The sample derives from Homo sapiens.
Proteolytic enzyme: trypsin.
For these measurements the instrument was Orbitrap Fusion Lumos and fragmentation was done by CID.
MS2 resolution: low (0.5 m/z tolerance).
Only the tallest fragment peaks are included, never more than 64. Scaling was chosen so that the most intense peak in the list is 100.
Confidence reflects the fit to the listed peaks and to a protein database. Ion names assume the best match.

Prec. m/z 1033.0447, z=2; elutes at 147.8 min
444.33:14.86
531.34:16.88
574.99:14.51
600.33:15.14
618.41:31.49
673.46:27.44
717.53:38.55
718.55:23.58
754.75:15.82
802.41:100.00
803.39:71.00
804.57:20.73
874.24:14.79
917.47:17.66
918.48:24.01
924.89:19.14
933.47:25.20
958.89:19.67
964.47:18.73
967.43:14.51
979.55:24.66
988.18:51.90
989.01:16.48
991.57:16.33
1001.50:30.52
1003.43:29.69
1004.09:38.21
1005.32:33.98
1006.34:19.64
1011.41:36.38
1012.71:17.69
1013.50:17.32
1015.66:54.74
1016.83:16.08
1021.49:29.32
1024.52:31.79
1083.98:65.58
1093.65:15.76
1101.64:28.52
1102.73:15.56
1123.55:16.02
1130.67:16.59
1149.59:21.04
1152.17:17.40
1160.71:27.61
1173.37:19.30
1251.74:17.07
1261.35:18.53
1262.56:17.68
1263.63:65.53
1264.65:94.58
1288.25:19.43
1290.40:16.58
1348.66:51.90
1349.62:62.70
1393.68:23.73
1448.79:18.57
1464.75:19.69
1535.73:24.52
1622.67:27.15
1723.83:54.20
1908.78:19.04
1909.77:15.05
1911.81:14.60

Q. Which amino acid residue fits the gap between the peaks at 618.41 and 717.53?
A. The residue matching the gap of 99.12 is valine (V), residue mass 99.07.

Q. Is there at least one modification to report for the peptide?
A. Yes, the peptide bears a TMT 6/10/11-plex tag on the N-terminus and carbamidomethylation on C7.

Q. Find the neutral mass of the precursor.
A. Multiplying (m/z − 1.00728) by 2 gives a neutral mass of 2064.075 Da.

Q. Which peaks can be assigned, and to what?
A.
802.41 y(8)
1263.63 b(10)
1348.66 y(13)
717.53 b(5)
618.41 b(4)
1101.64 y(11)
673.46 y(7)
718.55 b(5) iso1
964.47 b(7)
917.47 y(9)
531.34 y(5) or b(3)
1130.67 b(9)-H2O
1102.73 y(11) iso1
600.33 b(4)-H2O
444.33 b(2)

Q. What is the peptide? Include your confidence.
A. (+229.16)-LTSSVSC(+57.02)ALDEAAAALTR (confidence 99%)

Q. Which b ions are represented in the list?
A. b2, b4, b5, b7 and b10.

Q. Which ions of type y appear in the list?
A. y7, y8, y9, y11 and y13.